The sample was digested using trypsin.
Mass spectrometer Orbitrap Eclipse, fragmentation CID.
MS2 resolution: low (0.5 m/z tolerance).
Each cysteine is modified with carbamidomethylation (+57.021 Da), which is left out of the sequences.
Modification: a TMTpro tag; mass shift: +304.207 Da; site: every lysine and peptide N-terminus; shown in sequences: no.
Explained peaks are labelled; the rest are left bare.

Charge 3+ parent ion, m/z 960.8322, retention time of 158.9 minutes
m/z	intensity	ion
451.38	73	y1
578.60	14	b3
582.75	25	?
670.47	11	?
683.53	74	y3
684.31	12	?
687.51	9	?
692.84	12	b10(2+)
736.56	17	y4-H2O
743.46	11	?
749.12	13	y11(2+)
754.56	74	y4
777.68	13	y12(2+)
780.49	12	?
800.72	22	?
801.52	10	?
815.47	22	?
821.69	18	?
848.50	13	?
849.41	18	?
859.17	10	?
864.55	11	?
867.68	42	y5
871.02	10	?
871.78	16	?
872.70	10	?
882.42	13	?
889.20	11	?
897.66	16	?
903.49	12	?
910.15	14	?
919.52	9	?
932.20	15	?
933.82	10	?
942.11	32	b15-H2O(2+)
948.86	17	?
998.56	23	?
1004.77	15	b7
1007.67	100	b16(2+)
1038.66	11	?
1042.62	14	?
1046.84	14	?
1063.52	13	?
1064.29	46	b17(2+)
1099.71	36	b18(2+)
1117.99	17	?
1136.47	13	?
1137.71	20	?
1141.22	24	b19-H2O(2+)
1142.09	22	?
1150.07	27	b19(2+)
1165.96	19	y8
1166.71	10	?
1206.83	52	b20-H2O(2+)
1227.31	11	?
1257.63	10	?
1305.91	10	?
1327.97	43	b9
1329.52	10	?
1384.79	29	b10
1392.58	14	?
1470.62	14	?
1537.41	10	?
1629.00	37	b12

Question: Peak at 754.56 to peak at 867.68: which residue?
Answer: The separation is 113.12, consistent with leucine or isoleucine (L/I) at residue mass 113.08.

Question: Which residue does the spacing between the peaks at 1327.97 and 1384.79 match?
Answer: gap=56.82; residue=glycine (G); residue mass=57.02

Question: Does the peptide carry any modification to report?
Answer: Nope.

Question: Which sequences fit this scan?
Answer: GESPLTDCYGPFSGQLIATMK
Chance of being right: 0.99

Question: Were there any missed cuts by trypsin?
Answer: Missed cleavages: none.

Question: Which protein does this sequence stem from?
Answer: Elongation factor-like GTPase 1 (EFL1, Q7Z2Z2), residues 946 to 966.

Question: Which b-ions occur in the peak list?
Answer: b3, b7, b9, b10, b12, b16, b17, b18 and b19.

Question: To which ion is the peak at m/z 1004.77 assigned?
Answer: The peak at m/z 1004.77 is the ion b7, which here means the first 7 residues (GESPLTD), charge 1+.